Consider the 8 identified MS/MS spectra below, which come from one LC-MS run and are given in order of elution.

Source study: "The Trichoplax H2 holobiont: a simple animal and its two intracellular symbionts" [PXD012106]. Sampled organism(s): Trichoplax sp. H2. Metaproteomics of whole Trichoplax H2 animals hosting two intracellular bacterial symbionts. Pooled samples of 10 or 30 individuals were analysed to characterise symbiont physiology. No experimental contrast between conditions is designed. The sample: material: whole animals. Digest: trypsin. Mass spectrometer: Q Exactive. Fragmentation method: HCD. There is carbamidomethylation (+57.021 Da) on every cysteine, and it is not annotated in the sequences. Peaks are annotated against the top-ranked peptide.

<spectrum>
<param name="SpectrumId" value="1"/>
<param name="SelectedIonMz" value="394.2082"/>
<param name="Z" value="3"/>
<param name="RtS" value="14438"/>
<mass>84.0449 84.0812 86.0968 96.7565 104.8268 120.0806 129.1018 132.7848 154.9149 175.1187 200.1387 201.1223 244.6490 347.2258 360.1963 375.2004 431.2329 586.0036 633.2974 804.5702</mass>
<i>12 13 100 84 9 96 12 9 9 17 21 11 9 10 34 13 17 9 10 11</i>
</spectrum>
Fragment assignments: 175.1187 = y1 | 360.1963 = y3 | 431.2329 = y4 | 375.2004 = b3 | 200.1387 = a2 | 84.0449 = immonium Q-NH3 | 86.0968 = immonium L/I | 120.0806 = immonium F
Sequence: NIFLDFAGQR
Chance of being right: 0.90
Theoretical neutral mass: 1179.6037 Da; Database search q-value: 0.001; From protein: RRM domain-containing protein (TRIADDRAFT_57615, B3RZY1)

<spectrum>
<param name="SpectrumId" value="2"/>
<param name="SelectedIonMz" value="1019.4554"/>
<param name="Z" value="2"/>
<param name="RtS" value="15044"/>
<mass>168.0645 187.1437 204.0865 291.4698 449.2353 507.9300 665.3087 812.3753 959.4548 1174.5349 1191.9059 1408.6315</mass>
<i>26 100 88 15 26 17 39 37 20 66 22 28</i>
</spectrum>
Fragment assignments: 449.2353 = y5 | 665.3087 = y7 | 812.3753 = y8 | 959.4548 = y9 | 1174.5349 = y11 | 1408.6315 = y13 | 187.1437 = a2
Sequence: TIGGGEDSFNTFFSETGSGK
Chance of being right: 0.90
Theoretical neutral mass: 2036.8963 Da; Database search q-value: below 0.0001; From protein: Tubulin alpha chain (TRIADDRAFT_54914, B3RTC5)

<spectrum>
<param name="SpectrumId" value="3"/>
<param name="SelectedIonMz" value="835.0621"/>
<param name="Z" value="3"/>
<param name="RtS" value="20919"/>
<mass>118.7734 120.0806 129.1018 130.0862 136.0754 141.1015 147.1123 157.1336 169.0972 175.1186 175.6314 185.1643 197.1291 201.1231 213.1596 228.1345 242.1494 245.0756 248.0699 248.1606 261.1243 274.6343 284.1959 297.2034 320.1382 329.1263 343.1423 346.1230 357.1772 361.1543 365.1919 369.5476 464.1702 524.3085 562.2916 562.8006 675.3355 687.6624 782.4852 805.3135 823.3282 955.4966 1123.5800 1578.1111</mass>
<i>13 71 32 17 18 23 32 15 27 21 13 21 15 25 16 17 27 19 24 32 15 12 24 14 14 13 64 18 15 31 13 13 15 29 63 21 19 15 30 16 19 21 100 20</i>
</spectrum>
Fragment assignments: 147.1123 = y1 | 248.1606 = y2 | 524.3085 = y4 | 955.4966 = y8 | 1123.5800 = y10 | 562.2916 = y10^2+ | 248.0699 = b2 | 361.1543 = b3 | 823.3282 = b7 | 129.1018 = y1-H2O | 130.0862 = y1-NH3 | 343.1423 = b3-H2O | 805.3135 = b7-H2O | 141.1015 = int(PA-CO) | 169.0972 = int(PA) | 185.1643 = int(LV-CO) | 201.1231 = int(SL) | 213.1596 = int(LV) | 245.0756 = int(DE) | 261.1243 = int(PY) | 329.1263 = int(PAC) | 346.1230 = int(DET) | 675.3355 = int(PYSDLV) | 136.0754 = immonium Y
Sequence: CSLPYSDLVDETPACASLYITK
Chance of being right: 0.90
Theoretical neutral mass: 2502.1658 Da; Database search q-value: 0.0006; From protein: Uncharacterized protein (TRIADDRAFT_62513, B3SE08)

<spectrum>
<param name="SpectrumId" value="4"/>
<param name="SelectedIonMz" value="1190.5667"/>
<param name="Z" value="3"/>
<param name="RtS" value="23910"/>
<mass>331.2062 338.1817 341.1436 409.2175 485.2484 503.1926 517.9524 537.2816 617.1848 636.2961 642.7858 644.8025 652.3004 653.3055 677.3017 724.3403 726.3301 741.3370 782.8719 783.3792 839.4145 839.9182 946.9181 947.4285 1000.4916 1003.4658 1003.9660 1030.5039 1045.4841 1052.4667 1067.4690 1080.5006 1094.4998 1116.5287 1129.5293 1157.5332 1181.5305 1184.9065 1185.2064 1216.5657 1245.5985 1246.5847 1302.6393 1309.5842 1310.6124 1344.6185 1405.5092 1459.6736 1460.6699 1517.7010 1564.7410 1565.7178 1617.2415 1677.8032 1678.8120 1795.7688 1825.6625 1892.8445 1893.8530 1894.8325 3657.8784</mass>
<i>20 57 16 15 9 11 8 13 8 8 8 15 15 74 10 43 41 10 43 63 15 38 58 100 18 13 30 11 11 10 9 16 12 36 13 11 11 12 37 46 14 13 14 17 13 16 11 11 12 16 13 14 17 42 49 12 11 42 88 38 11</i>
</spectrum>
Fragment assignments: 653.3055 = y5 | 724.3403 = y6 | 1000.4916 = y8 | 1129.5293 = y9 | 1216.5657 = y10 | 1344.6185 = y11 | 741.3370 = y12^2+ | 1795.7688 = y16 | 1892.8445 = y17 | 946.9181 = y17^2+ | 1003.4658 = y18^2+ | 1245.5985 = y22^2+ | 1459.6736 = y26^2+ | 338.1817 = b3 | 409.2175 = b4 | 537.2816 = b5 | 652.3004 = b6 | 1080.5006 = b10 | 644.8025 = b12^2+ | 726.3301 = b13^2+ | 1564.7410 = b14 | 782.8719 = b14^2+ | 1677.8032 = b15 | 839.4145 = b15^2+ | 636.2961 = b12-NH3^2+ | 341.1436 = int(PAGD) | 485.2484 = int(IHAY) | 783.3792 = b14^2+ iso1 | 1003.9660 = y18^2+ iso1 | 1678.8120 = b15 iso1 | 1893.8530 = y17 iso1
Sequence: SHLAQDSNNIHAYIIPAGDAHQSEYIAPYSMR
Chance of being right: 0.99
Theoretical neutral mass: 3568.6794 Da; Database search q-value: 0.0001; From protein: Xaa-Pro aminopeptidase 1 (TRIADDRAFT_64367, B3SBN7)

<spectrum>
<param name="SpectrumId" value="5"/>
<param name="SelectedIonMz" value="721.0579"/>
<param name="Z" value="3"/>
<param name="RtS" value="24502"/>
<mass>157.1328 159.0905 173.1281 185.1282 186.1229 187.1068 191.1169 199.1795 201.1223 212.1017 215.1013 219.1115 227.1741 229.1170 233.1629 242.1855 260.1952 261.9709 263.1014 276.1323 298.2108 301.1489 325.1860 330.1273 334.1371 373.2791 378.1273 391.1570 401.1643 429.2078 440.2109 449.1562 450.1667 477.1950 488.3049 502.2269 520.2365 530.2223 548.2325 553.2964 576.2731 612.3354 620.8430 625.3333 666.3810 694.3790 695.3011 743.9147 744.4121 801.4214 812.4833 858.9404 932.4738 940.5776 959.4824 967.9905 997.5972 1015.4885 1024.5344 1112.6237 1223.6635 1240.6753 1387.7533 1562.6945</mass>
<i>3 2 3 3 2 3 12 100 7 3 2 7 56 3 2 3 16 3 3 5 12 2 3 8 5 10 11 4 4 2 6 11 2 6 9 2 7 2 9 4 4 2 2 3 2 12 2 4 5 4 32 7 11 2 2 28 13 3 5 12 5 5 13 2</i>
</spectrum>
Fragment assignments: 260.1952 = y2 | 373.2791 = y3 | 488.3049 = y4 | 812.4833 = y7 | 940.5776 = y8 | 997.5972 = y9 | 1112.6237 = y10 | 1240.6753 = y11 | 620.8430 = y11^2+ | 1387.7533 = y12 | 694.3790 = y12^2+ | 743.9147 = y13^2+ | 801.4214 = y14^2+ | 858.9404 = y15^2+ | 932.4738 = y16^2+ | 967.9905 = y17^2+ | 1024.5344 = y18^2+ | 227.1741 = b2 | 298.2108 = b3 | 242.1855 = y2-H2O | 1223.6635 = y11-NH3 | 612.3354 = y11-NH3^2+ | 959.4824 = y17-NH3^2+ | 199.1795 = a2 | 157.1328 = int(LA-CO) | 185.1282 = int(LA) | 186.1229 = int(GK) | 187.1068 = int(DV-CO) | 191.1169 = int(AF-CO) | 201.1223 = int(ID-CO) | 212.1017 = int(PN) | 215.1013 = int(DV) | 219.1115 = int(AF) | 229.1170 = int(ID) | 263.1014 = int(FD) | 276.1323 = int(FQ) | 301.1489 = int(DGK) | 325.1860 = int(PNI) | 330.1273 = int(DDV) | 334.1371 = int(AFD) | 378.1273 = int(FDD) | 391.1570 = int(FQD) | 429.2078 = int(QDGK) | 440.2109 = int(PNID) | 477.1950 = int(FDDV) | 553.2964 = int(PNIDI) | 666.3810 = int(PNIDIL) | 744.4121 = y13^2+ iso1
Sequence: ILAFDDVFQDGKPNIDILK
Chance of being right: 0.99
Theoretical neutral mass: 2160.1467 Da; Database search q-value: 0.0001; From protein: Serine/threonine-protein phosphatase (TRIADDRAFT_24726, B3RW45)

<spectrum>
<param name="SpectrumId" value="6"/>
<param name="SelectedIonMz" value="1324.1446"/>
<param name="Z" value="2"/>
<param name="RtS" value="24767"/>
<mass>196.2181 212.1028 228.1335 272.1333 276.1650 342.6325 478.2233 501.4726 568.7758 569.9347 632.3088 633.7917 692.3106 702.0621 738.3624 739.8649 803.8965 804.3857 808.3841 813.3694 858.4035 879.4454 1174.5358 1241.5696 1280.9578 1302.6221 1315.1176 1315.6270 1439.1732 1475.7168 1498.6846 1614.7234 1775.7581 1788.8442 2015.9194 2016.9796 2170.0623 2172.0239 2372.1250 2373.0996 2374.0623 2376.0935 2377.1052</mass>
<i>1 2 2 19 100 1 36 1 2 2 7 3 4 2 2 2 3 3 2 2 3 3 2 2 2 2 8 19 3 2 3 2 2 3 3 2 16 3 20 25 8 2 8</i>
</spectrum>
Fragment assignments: 276.1650 = y2 | 478.2233 = y4 | 692.3106 = y6 | 272.1333 = b2 | 632.3088 = b5 | 858.4035 = b7 | 2170.0623 = b19 | 2372.1250 = b21 | 1315.1176 = precursor-H2O^2+ | 1315.6270 = precursor-NH3^2+
Sequence: RDNFVPEVSELAQEVIEVDSDTR
Chance of being right: 0.90
Theoretical neutral mass: 2646.2773 Da; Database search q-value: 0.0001; From protein: Small ribosomal subunit protein eS17 (TRIADDRAFT_37356, B3RRT8)

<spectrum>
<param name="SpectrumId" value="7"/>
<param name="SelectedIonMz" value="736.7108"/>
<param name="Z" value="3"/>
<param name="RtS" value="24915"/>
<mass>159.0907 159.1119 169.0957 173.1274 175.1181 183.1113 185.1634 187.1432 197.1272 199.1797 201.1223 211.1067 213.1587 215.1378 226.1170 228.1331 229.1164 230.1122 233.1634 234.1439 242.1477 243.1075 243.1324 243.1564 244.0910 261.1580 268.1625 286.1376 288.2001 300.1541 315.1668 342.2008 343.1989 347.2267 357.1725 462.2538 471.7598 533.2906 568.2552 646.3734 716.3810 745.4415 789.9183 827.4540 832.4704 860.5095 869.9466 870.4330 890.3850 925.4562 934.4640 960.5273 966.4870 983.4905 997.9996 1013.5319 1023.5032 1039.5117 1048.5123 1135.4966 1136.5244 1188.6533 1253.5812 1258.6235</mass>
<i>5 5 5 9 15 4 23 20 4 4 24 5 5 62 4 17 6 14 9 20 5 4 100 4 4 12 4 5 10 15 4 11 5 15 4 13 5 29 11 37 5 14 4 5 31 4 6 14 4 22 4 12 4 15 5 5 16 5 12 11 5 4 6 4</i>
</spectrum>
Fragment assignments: 234.1439 = y2 | 347.2267 = y3 | 462.2538 = y4 | 533.2906 = y5 | 646.3734 = y6 | 745.4415 = y7 | 832.4704 = y8 | 960.5273 = y9 | 716.3810 = y13^2+ | 789.9183 = y14^2+ | 983.4905 = y17^2+ | 243.1324 = b2 | 342.2008 = b3 | 1135.4966 = b9 | 568.2552 = b9^2+ | 471.7598 = y9-H2O^2+ | 925.4562 = y16-NH3^2+ | 1039.5117 = y18-NH3^2+ | 215.1378 = a2 | 173.1274 = int(LS-CO) | 183.1113 = int(LS-H2O) | 185.1634 = int(VL-CO) | 201.1223 = int(LS) | 211.1067 = int(EV-H2O) | 213.1587 = int(VL) | 228.1331 = int(VQ) | 229.1164 = int(EV) | 242.1477 = int(LQ) | 300.1541 = int(LAD) | 315.1668 = int(QSV) | 357.1725 = int(EVQ)
Sequence: IEVQCFDKDLQSVLADLSK
Chance of being right: 0.99
Theoretical neutral mass: 2207.1144 Da; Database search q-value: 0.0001; From protein: Tr-type G domain-containing protein (TRIADDRAFT_22097, B3RS93)

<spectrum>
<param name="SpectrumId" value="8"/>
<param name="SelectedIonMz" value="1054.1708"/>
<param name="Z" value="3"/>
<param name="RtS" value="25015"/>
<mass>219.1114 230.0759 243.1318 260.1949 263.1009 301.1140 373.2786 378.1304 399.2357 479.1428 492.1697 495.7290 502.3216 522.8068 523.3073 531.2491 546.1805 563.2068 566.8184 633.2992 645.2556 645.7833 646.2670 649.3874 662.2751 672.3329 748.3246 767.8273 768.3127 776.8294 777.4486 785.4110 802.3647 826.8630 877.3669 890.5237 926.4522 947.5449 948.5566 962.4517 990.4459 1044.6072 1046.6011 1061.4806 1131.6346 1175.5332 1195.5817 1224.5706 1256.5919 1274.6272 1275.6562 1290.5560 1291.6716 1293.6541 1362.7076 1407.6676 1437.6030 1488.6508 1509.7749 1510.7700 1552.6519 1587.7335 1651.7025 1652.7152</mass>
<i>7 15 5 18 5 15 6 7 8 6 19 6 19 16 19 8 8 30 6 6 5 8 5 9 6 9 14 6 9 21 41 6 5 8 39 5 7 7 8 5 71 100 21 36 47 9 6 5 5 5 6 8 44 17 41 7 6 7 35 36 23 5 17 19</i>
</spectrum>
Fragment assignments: 260.1949 = y2 | 373.2786 = y3 | 502.3216 = y4 | 649.3874 = y5 | 777.4486 = y7 | 890.5237 = y8 | 947.5449 = y9 | 1044.6072 = y10 | 522.8068 = y10^2+ | 1131.6346 = y11 | 1291.6716 = y12 | 1362.7076 = y13 | 1509.7749 = y14 | 399.2357 = b3 | 633.2992 = b5 | 748.3246 = b6 | 877.3669 = b7 | 990.4459 = b8 | 495.7290 = b8^2+ | 1061.4806 = b9 | 531.2491 = b9^2+ | 1175.5332 = b10 | 1290.5560 = b11 | 645.7833 = b11^2+ | 1437.6030 = b12 | 1552.6519 = b13 | 776.8294 = b13^2+ | 1651.7025 = b14 | 1274.6272 = y12-NH3 | 926.4522 = b8-CH4SO | 1488.6508 = b13-CH4SO | 767.8273 = b13-H2O^2+ | 768.3127 = b13-NH3^2+ | 962.4517 = a8 | 219.1114 = int(FA) | 230.0759 = int(ND) | 243.1318 = int(LE) | 263.1009 = int(DF) | 301.1140 = int(AND) | 378.1304 = int(DFD) | 479.1428 = int(ESM[Oxidation]D) | 492.1697 = int(NDFD) | 523.3073 = y10^2+ iso1 | 948.5566 = y9 iso1 | 1510.7700 = y14 iso1 | 1652.7152 = b14 iso1
Sequence: RLESM[Oxidation]DEIANDFDVFACSPGLGAFELLK
Chance of being right: 0.99
Theoretical neutral mass: 3159.4893 Da; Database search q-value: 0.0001; From protein: FAD dependent oxidoreductase domain-containing protein (TRIADDRAFT_64116, B3S2T6)